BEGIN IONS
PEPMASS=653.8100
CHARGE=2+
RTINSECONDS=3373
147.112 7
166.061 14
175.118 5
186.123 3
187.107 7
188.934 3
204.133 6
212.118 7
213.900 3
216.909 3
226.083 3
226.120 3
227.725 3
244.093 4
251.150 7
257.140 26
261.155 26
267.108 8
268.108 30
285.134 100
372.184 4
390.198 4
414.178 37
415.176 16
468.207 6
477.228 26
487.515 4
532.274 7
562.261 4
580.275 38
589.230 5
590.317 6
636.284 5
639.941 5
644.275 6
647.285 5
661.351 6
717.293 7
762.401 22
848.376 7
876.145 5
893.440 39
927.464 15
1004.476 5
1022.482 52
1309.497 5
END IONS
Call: FHEMTALSEGGK, probability 0.99
Modifications: none
Molecular formula: C56H87N15O19S
Monoisotopic mass: 1305.6023 Da
Intensity explained: 72%
Bonds covered: 11 of 11
Source protein: HD-GYP domain-containing protein (Bd1822, Q6MM25)
Location: 413-424
Protein's organism: Bdellovibrio bacteriovorus
Order not fixed by the main ion series: none
Peak annotations: 147.11 is y1, 204.13 is y2, 261.16 is y3, 390.20 is y4, 477.23 is y5, 590.32 is y6, 661.35 is y7, 762.40 is y8, 893.44 is y9, 1022.48 is y10, 580.28 is y11++, 285.13 is b2, 414.18 is b3, 717.29 is b6, 186.12 is y2-H2O, 187.11 is y2-NH3, 372.18 is y4-H2O, 1004.48 is y10-H2O, 257.14 is a2, 226.08 is internal-EGG-H2O, 244.09 is internal-EGG, 267.11 is internal-HE

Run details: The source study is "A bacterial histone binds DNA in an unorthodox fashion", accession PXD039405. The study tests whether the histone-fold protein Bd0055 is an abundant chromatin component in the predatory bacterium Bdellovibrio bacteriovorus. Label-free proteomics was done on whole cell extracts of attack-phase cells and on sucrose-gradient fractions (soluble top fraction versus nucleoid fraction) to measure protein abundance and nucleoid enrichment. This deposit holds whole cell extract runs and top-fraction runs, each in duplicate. Recorded for this sample: organism: Bdellovibrio bacteriovorus; material: cells; extract: whole cell extract; method: Q Exactive, HCD, 120 min gradient. Protein cleavage by trypsin. The fragmentation method was HCD.